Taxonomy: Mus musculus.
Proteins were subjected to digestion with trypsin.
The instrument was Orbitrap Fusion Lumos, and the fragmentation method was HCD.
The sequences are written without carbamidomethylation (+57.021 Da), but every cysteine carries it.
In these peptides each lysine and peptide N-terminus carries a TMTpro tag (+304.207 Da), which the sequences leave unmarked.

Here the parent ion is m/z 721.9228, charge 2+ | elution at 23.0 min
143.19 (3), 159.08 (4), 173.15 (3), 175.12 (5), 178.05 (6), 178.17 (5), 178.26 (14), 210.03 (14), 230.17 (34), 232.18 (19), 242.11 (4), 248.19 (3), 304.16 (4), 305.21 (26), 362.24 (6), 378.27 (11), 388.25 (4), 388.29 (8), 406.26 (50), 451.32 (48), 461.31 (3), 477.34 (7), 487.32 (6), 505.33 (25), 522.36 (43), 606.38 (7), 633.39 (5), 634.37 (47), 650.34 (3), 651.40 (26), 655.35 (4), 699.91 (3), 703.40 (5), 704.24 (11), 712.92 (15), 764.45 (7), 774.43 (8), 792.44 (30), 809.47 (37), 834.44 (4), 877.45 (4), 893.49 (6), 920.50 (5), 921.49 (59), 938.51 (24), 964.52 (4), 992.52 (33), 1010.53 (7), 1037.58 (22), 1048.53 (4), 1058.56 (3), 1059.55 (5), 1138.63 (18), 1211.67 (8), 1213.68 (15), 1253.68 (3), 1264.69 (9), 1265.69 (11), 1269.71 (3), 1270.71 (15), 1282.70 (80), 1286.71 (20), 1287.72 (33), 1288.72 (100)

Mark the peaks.
ion	m/z
int SA	159.08
whole tag	305.21
a1	378.27
b1	406.26
y1	451.32
a2	477.34
b2-H2O	487.32
b2	505.33
y2	522.36
a3	606.38
y3-H2O	633.39
b3	634.37
y3	651.40
b4-H2O	703.40
p-H2O^2	712.92
a5	764.45
b5-H2O	774.43
b5	792.44
y5	809.47
a6	893.49
y6-H2O	920.50
b6	921.49
y6	938.51
a7	964.52
b7	992.52
y7	1037.58

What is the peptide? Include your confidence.
TVESAEAK (near certain)